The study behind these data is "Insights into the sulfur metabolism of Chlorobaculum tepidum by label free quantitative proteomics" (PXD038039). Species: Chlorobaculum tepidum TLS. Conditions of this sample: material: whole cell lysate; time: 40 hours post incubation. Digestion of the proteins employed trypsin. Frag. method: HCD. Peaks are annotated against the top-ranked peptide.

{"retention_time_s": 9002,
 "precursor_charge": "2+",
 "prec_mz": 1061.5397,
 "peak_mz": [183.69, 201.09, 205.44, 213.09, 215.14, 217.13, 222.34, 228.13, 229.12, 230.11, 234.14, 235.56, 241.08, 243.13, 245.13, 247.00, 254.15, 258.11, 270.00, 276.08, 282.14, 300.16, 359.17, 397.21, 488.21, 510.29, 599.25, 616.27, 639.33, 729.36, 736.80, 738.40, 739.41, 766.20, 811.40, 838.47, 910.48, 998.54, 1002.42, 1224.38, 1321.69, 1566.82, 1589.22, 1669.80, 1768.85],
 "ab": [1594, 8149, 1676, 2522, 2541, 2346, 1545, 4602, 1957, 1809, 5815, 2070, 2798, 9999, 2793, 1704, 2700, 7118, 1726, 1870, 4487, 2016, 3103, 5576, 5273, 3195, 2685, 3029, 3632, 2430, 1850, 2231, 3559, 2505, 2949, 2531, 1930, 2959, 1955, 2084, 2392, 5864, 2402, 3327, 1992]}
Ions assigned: 234.14 (y2), 397.21 (y3), 510.29 (y4), 639.33 (y5), 738.40 (y6), 1321.69 (y11), 201.09 (b2), 300.16 (b3), 282.14 (b3-H2O), 359.17 (int(PFN)), 488.21 (int(EPFN)), 616.27 (int(PFNEQ)), 729.36 (int(PFNEQL))
First choice: EAVQEPFNEQLVVELYSK
ID confidence: 90%
Precursor error: +0.9 ppm; Matched intensity: 36%; Bonds covered: 8 of 17; Taxon: Chlorobaculum tepidum; Neutral mass: 2121.065 Da; Order not shown by the fragments: E1-A2, Q4-F7, N8-V12, S17-K18